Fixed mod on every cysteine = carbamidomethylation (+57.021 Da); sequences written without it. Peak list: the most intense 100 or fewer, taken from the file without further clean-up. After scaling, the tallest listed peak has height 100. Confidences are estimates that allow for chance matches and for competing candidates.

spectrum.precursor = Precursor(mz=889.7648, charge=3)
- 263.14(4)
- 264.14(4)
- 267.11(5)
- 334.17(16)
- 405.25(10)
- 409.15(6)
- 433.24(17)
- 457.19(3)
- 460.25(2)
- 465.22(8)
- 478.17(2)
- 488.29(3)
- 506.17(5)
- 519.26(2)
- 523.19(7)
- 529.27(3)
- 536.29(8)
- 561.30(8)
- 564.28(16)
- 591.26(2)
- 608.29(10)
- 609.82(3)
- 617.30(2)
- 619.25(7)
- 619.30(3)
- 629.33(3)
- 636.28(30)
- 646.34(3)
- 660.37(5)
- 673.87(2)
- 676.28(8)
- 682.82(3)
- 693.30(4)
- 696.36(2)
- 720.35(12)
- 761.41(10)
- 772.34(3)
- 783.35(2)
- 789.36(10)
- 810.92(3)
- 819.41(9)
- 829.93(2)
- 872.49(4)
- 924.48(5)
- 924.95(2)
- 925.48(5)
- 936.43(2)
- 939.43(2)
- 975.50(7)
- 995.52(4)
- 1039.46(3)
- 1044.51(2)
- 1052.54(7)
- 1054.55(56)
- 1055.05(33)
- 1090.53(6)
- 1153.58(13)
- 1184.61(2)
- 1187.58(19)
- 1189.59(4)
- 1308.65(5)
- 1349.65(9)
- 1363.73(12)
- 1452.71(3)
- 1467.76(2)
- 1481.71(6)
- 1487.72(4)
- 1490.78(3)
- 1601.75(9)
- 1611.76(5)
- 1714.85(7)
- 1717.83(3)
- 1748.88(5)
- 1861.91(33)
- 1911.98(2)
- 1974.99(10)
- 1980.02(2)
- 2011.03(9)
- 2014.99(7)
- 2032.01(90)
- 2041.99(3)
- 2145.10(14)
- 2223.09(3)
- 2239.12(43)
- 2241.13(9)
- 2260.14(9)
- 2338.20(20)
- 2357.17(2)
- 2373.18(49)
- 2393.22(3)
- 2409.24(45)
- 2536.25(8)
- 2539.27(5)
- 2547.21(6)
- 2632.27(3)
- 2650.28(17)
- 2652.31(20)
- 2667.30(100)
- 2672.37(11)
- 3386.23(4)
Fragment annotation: none made
Match: unassigned
Observed mass: 2666.273 Da

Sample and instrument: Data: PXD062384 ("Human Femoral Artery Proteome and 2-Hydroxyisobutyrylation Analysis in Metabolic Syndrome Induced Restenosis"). The sample was prepared from Homo sapiens. Proteins were proteolysed with trypsin. Run on timsTOF Pro. The peak lists were processed by MaxQuant, which moves fragments of known charge to their 1+ m/z.